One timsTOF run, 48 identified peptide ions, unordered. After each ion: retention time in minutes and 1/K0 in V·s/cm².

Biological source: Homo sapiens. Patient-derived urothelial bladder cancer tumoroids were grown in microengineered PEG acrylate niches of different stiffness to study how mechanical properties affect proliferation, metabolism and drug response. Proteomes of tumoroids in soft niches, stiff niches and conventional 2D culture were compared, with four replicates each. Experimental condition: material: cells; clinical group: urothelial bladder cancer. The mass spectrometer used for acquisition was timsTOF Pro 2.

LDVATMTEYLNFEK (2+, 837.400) RT 39.7 min; 1/K0 = 1.061
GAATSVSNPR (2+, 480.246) RT 6.0 min; 1/K0 = 0.776
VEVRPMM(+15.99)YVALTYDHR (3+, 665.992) RT 26.9 min; 1/K0 = 0.894
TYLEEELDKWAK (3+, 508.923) RT 32.4 min; 1/K0 = 0.777
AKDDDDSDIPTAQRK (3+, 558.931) RT 7.0 min; 1/K0 = 0.809
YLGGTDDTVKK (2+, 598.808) RT 8.6 min; 1/K0 = 0.878
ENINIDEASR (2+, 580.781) RT 14.3 min; 1/K0 = 0.842
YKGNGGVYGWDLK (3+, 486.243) RT 22.7 min; 1/K0 = 0.760
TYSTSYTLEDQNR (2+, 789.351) RT 16.3 min; 1/K0 = 0.977
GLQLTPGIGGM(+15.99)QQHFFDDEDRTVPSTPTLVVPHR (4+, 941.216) RT 32.4 min; 1/K0 = 1.102
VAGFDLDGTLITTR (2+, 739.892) RT 35.2 min; 1/K0 = 1.005
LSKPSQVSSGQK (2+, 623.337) RT 5.9 min; 1/K0 = 0.883
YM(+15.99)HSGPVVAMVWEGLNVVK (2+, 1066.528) RT 39.6 min; 1/K0 = 1.175
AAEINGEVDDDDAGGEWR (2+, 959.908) RT 21.0 min; 1/K0 = 1.059
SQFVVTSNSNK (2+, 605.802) RT 12.3 min; 1/K0 = 0.868
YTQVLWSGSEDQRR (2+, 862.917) RT 19.1 min; 1/K0 = 1.106
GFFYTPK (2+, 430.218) RT 24.4 min; 1/K0 = 0.769
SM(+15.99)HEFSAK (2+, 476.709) RT 5.2 min; 1/K0 = 0.768
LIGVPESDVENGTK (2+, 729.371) RT 21.5 min; 1/K0 = 0.979
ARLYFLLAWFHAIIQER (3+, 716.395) RT 42.3 min; 1/K0 = 0.949
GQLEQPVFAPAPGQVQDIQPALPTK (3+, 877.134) RT 33.8 min; 1/K0 = 0.965
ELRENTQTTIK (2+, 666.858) RT 8.2 min; 1/K0 = 0.921
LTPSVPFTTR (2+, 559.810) RT 25.1 min; 1/K0 = 0.855
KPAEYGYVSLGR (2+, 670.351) RT 18.4 min; 1/K0 = 0.934
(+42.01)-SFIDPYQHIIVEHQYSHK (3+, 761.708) RT 30.5 min; 1/K0 = 0.949
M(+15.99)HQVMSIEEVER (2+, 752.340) RT 17.6 min; 1/K0 = 0.960
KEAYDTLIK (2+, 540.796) RT 16.0 min; 1/K0 = 0.837
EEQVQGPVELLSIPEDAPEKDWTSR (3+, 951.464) RT 36.7 min; 1/K0 = 1.066
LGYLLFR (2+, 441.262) RT 34.6 min; 1/K0 = 0.763
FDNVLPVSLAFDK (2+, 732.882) RT 38.9 min; 1/K0 = 0.972
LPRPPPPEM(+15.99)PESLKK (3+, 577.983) RT 13.2 min; 1/K0 = 0.856
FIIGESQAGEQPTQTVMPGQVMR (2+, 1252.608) RT 32.3 min; 1/K0 = 1.237
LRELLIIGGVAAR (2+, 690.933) RT 30.5 min; 1/K0 = 0.976
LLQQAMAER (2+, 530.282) RT 15.3 min; 1/K0 = 0.842
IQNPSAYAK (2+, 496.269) RT 11.1 min; 1/K0 = 0.807
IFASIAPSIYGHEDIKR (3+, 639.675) RT 25.4 min; 1/K0 = 0.906
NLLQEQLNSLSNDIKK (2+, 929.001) RT 34.6 min; 1/K0 = 1.179
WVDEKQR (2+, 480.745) RT 16.7 min; 1/K0 = 0.796
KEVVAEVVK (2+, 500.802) RT 10.8 min; 1/K0 = 0.802
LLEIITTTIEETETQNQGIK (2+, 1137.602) RT 41.3 min; 1/K0 = 1.217
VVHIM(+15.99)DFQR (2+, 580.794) RT 15.8 min; 1/K0 = 0.862
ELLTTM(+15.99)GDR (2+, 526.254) RT 13.1 min; 1/K0 = 0.823
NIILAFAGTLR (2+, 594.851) RT 39.8 min; 1/K0 = 0.912
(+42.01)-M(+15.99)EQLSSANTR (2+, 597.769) RT 12.3 min; 1/K0 = 0.881
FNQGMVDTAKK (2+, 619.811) RT 10.0 min; 1/K0 = 0.884
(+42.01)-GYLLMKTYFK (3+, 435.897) RT 27.7 min; 1/K0 = 0.762
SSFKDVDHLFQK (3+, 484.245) RT 23.2 min; 1/K0 = 0.769
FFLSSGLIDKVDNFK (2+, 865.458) RT 36.7 min; 1/K0 = 1.141